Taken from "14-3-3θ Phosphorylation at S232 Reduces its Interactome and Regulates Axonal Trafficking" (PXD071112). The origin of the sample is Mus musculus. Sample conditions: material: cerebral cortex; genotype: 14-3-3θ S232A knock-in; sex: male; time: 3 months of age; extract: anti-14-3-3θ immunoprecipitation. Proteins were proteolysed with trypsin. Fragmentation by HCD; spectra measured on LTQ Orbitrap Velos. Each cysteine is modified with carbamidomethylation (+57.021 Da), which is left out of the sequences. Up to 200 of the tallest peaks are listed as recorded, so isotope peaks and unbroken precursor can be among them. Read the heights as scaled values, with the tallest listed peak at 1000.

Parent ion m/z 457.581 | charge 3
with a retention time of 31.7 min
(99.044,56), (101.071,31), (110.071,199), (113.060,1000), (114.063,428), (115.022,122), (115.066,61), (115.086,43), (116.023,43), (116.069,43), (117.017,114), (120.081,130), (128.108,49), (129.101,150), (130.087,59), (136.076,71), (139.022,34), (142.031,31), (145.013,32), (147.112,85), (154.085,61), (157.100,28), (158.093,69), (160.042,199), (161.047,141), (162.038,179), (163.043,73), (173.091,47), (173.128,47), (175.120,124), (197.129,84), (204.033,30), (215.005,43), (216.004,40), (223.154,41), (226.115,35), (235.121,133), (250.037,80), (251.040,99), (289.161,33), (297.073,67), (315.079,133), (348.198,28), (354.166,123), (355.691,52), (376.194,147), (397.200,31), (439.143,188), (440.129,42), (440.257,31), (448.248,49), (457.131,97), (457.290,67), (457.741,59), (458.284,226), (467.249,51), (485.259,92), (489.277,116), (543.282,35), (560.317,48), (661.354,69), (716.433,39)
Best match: HPHLPQTALSGGR
Estimated confidence: 99%
Mods: none | Explained intensity: 23% | Observed mass: 1369.721 Da
Ion assignments:
imm. Q	101.07
imm. H	110.07
y1-NH3	158.09
y1	175.12
b2	235.12
y3	289.16
int PHL	348.20
b3-H2O	354.17
b6^2+	355.69
y4	376.19
b7-H2O^2+	397.20
int LPQT	440.26
b4-H2O	467.25
b4	485.26
y5	489.28
y6-NH3	543.28
y6	560.32
y7	661.35